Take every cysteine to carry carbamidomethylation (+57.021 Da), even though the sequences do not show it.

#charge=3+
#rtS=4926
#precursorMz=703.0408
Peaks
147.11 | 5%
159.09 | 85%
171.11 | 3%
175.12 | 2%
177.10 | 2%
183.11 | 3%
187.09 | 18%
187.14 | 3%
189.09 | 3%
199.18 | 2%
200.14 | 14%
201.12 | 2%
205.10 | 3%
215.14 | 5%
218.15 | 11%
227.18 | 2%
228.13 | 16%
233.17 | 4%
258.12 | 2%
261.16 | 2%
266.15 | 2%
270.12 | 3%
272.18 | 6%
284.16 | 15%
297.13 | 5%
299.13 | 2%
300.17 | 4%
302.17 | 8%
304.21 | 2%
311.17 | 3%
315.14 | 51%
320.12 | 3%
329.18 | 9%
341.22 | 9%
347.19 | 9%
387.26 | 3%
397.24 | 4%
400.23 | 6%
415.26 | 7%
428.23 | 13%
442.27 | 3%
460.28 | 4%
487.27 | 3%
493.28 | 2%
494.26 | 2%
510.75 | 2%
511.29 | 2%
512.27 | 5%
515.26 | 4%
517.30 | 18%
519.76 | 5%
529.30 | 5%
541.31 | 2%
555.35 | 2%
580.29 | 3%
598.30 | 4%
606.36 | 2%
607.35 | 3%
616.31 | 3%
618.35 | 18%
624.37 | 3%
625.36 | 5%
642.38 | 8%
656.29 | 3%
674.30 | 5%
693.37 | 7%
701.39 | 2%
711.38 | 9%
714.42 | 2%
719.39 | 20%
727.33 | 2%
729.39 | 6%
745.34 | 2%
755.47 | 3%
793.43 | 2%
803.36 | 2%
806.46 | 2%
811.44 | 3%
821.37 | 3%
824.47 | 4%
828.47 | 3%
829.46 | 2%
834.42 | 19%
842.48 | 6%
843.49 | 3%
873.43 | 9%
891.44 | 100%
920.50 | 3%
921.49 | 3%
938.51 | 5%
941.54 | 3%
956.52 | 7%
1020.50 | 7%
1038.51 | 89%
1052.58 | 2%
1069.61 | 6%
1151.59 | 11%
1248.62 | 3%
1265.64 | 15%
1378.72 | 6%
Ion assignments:
- y1, 147.11
- imm. W, 159.09
- GL internal, 171.11
- FG-CO internal, 177.10
- TL-CO internal, 187.14
- ST internal, 189.09
- LL-CO internal, 199.18
- y2-H2O, 200.14
- y2-NH3, 201.12
- FG internal, 205.10
- TL internal, 215.14
- y2, 218.15
- LL internal, 227.18
- LN internal, 228.13
- IF-CO internal, 233.17
- AW internal, 258.12
- IF internal, 261.16
- WL-CO internal, 272.18
- LST-H2O internal, 284.16
- b3-H2O, 297.13
- WL internal, 300.17
- LST internal, 302.17
- b3, 315.14
- FGD internal, 320.12
- y3-H2O, 329.18
- LLN internal, 341.22
- y3, 347.19
- a4, 400.23
- LSTL internal, 415.26
- b4, 428.23
- y4-H2O, 442.27
- y4, 460.28
- a5, 487.27
- y10-H2O++, 510.75
- b5, 515.26
- y5, 517.30
- y10++, 519.76
- b6-H2O, 598.30
- b6, 616.31
- y6, 618.35
- y7-H2O, 701.39
- b7-H2O, 711.38
- y7, 719.39
- b7, 729.39
- b8-H2O, 824.47
- y8, 834.42
- b8, 842.48
- y9-H2O, 873.43
- y9, 891.44
- b9-H2O, 938.51
- b9, 956.52
- y10-H2O, 1020.50
- y10, 1038.51
- b10-NH3, 1052.58
- b10, 1069.61
- y11, 1151.59
- y12-NH3, 1248.62
- y12, 1265.64
- y13, 1378.72
Ranking:
* GAWLSTLLNIFGDTTGLEAK 0.99
Formula: C96H151N23O30
Theoretical neutral mass: 2106.0997 Da
Precursor mass error: +0.4 ppm
Explained intensity: 83%
Bond coverage: 17 of 19
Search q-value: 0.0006

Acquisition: Organism(s): Cupriavidus necator H16. Conditions of this sample: strain: H16 (DSM 428); genome: GCA_000009285.2; material: whole cells; setting: chemostat steady state; medium: minimal medium, ammonium limitation (fructose carbon source); dilution rate: 0.20 per hour. Digest: trypsin. Setup: Q Exactive HF, HCD.